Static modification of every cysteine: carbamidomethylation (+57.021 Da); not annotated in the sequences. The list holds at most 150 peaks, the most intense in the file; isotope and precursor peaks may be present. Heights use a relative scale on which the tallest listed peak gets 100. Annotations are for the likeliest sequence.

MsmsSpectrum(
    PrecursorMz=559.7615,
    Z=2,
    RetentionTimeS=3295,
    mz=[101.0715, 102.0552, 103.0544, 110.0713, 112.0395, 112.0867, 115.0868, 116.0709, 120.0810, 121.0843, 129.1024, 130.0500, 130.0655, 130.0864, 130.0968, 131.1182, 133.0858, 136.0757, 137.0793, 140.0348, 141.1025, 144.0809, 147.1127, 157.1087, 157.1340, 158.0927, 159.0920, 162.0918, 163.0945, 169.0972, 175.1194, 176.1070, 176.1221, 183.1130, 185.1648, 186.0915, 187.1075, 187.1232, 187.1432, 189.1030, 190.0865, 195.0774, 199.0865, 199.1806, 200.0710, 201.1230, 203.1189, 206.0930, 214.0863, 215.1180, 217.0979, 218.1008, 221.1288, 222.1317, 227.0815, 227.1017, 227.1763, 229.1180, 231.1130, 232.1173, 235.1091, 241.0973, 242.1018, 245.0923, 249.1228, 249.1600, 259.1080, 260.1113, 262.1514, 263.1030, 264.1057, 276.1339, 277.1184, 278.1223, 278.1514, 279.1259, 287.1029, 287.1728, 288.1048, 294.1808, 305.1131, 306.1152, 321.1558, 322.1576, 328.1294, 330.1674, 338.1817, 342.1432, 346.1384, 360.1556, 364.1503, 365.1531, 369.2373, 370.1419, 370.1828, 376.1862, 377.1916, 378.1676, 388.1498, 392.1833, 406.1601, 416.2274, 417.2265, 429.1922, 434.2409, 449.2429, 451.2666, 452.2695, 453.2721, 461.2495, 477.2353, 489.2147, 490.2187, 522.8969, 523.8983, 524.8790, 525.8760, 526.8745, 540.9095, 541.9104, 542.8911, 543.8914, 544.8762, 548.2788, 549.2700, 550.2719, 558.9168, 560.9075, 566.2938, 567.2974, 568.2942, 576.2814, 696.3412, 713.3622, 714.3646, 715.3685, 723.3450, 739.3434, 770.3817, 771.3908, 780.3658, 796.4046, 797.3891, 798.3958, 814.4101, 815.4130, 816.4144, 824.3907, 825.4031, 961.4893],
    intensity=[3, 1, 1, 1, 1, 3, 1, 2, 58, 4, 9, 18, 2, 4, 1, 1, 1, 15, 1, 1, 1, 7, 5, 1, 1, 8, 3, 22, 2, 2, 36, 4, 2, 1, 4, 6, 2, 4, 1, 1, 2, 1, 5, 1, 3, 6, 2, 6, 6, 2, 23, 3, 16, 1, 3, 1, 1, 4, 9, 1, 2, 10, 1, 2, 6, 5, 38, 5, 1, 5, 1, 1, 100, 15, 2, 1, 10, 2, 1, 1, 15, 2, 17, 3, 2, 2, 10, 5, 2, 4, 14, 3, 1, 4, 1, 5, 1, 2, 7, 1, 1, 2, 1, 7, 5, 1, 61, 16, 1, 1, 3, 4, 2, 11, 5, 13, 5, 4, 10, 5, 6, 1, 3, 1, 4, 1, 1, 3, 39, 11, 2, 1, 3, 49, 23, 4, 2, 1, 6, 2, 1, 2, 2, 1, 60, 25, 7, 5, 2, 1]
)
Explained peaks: y1+ at 175.12; y2+ at 338.18; y3+ at 451.27; y4+ at 566.29; y5+ at 713.36; y6+ at 814.41; b2+ at 305.11; b3+ at 406.16; y1-H2O+ at 157.11; y1-NH3+ at 158.09; y2-NH3+ at 321.16; y3-NH3+ at 434.24; y4-H2O+ at 548.28; y4-NH3+ at 549.27; y5-NH3+ at 696.34; y6-H2O+ at 796.40; y6-NH3+ at 797.39; b2-H2O+ at 287.10; b3-H2O+ at 388.15; a1+ at 130.05; a2+ at 277.12; a3+ at 378.17; internal-DL-CO at 201.12; internal-FT-CO at 221.13; internal-DL at 229.12; internal-FT-H2O at 231.11; internal-FD-CO at 235.11; internal-FT at 249.12; internal-FD at 263.10; internal-TFD-H2O at 346.14; internal-TFD at 364.15; internal-FDL at 376.19; internal-DLY at 392.18; internal-TFDL at 477.24; immonium R-NH3 at 112.09; immonium F at 120.08; immonium Y at 136.08; immonium F 13C at 121.08; immonium Y 13C at 137.08; y1+ 13C at 176.12; internal-FT-CO 13C at 222.13; internal-FT-H2O 13C at 232.12; internal-FD 13C at 264.11; a2+ 13C at 278.12; a2+ 13C2 at 279.13; b2-H2O+ 13C at 288.10; b2+ 13C at 306.12; y2-NH3+ 13C at 322.16; internal-TFD 13C at 365.15; internal-FDL 13C at 377.19; y3+ 13C at 452.27; y3+ 13C2 at 453.27; y4-NH3+ 13C at 550.27; y4+ 13C at 567.30; y5+ 13C at 714.36; y5+ 13C2 at 715.37; y6-NH3+ 13C at 798.40; y6+ 13C at 815.41; y6+ 13C2 at 816.41
Candidate: [Acetyl]-DFTFDLYR - 99%
Formula: C53H71N11O16
Mass error: +0.4 ppm
Cleavages seen: 6 of 7
Protein match: Plasma serine protease inhibitor (SERPINA5, P05154)
Location: 47-54
Precursor neutral mass: 1117.508 Da
Order not shown by the fragments: D1-F2

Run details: Material from Homo sapiens was analysed. Conditions of this sample: material: ejaculated spermatozoa. Proteolysis: trypsin. Fragmented using HCD.